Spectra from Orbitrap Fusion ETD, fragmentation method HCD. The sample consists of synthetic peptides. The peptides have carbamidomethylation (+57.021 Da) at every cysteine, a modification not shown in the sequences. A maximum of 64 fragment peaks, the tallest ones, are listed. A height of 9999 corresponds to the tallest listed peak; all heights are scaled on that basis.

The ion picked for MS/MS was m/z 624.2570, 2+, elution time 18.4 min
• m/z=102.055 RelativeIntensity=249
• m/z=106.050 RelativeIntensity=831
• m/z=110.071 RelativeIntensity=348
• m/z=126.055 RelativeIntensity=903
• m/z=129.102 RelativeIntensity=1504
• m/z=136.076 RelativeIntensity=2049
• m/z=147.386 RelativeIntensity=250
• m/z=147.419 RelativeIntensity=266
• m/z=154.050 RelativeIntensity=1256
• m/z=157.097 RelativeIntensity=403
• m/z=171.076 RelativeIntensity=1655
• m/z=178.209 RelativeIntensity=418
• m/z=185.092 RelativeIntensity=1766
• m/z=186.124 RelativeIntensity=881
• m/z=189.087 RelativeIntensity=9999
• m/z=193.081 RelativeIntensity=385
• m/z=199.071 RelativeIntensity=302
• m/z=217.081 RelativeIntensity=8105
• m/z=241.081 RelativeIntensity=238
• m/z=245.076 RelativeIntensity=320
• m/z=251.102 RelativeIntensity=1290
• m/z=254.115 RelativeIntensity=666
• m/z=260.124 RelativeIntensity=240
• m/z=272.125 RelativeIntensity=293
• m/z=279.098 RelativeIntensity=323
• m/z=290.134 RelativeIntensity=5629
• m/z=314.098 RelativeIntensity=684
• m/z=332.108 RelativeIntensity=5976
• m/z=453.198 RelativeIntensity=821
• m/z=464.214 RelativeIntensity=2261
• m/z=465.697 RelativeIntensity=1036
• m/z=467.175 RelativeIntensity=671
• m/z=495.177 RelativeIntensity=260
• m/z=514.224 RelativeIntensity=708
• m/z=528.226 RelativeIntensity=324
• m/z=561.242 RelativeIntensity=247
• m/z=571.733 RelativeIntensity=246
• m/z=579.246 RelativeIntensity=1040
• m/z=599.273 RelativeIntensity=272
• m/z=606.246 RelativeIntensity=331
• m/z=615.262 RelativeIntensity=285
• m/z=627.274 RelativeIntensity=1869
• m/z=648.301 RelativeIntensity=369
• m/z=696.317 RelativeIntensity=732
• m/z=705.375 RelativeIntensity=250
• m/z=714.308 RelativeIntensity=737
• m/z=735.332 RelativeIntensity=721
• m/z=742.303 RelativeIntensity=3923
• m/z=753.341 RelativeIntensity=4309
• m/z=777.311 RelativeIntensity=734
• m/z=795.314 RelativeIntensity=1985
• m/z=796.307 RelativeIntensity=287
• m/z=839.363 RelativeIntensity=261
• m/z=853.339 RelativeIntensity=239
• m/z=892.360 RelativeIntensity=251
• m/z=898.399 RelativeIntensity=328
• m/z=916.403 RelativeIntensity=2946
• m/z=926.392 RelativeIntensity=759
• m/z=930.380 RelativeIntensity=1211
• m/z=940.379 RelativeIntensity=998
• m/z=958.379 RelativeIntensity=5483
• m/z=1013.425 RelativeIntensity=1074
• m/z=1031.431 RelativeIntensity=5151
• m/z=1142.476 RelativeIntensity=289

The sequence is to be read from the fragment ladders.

The precursor, m/z 624.2570 with charge state 2+, has neutral mass 1246.499 Da.

With water plus a proton (19.018) as the starting point, the y ladder from the C-terminus reads:
y1 106.050: +87.032 = S
y2 193.081: +87.031 = S
y3 290.134: +97.053 = P
y4 453.198: +163.064 = Y
y6 696.317: +243.119 = a gap that may be D + K, or G + W, or R + S (this step gives no order)
y7 753.341: +57.024 = G
y8 916.403: +163.062 = Y
y9 1031.431: +115.028 = D
Remainder from the last y ion to MH+: 216.08 = a gap that may be D + T, or E + S (this step gives no order)

b series | from N-terminus | start H+ (1.007):
b2 217.081: +216.074 = a gap that may be D + T, or E + S (this step gives no order)
b3 332.108: +115.027 = D
b ion 795.314: +463.206 = an unread stretch
b ion 958.379: +163.065 = Y
Last b ion to MH+ minus water: 271.12 = a gap that may be D + R (this step gives no order)

Reading, N- to C-terminus: [gap 216.074]DYG[gap 243.119]YPSS (unresolved stretches are given as masses).

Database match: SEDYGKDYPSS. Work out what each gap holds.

216.074: SE, 216.075 by calculation
243.119: KD, 243.122 by calculation
Calculated mass 1246.499 Da; observed 1246.499 Da.

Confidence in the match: very strong, 99%
Annotated peaks: 102.055 [immonium E]; 106.050 [y1+]; 136.076 [immonium Y]; 157.097 [int(PS-CO)]; 185.092 [int(PS)]; 186.124 [int(GK)]; 189.087 [a2+]; 193.081 [y2+]; 199.071 [b2-H2O+]; 217.081 [b2+]; 245.076 [int(ED)]; 251.102 [int(DY-CO)]; 272.125 [y3-H2O+]; 279.098 [int(DY)]; 290.134 [y3+]; 314.098 [b3-H2O+]; 332.108 [b3+]; 453.198 [y4+]; 464.214 [int(DYGK)]; 571.733 [b10++]; 696.317 [y6+]; 735.332 [y7-H2O+]; 753.341 [y7+]; 777.311 [b7-H2O+]; 795.314 [b7+]; 796.307 [b7+ isotope]; 898.399 [y8-H2O+]; 916.403 [y8+]; 930.380 [a8+]; 958.379 [b8+]; 1013.425 [y9-H2O+]; 1031.431 [y9+]